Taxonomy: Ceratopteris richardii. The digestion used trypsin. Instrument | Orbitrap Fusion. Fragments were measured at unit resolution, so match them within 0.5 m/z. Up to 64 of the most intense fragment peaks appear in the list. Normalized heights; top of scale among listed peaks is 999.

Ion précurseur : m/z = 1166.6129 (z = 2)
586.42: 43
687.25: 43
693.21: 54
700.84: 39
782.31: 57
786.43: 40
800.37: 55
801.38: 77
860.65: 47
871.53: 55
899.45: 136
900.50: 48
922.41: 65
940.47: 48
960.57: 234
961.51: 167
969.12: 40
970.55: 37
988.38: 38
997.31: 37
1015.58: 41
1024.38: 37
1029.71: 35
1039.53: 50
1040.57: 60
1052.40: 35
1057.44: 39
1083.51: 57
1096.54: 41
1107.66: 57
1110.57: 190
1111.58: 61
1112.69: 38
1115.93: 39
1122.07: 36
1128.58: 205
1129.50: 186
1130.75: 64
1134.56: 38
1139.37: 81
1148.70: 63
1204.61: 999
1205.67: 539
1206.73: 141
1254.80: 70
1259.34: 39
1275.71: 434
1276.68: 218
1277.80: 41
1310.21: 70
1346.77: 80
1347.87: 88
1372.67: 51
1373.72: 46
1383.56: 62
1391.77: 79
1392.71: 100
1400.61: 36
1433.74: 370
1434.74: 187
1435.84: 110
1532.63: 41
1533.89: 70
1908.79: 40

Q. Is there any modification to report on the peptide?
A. No reportable modification.

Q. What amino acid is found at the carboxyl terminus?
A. The residue is arginine (R).

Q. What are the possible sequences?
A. IVDEETLVSAAPFPGLSNLGFR
Reliability: high

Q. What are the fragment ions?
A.
  687.25 b6
  782.31 b7-H2O
  800.37 b7
  871.53 a8
  899.45 b8
  900.50 b8+i
  960.57 y9
  961.51 y9+i
  1039.53 b10-H2O
  1057.44 b10
  1107.66 y10
  1110.57 b11-H2O
  1128.58 b11
  1204.61 y11
  1205.67 y11+i
  1275.71 y12
  1276.68 y12+i
  1346.77 y13
  1372.67 b13
  1373.72 b13+i
  1433.74 y14
  1434.74 y14+i

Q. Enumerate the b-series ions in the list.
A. b6, b7, b8, b10, b11 and b13.

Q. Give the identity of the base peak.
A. The signal at m/z 1204.61 corresponds to y11, namely the last 11 residues (PFPGLSNLGFR), charge 1+.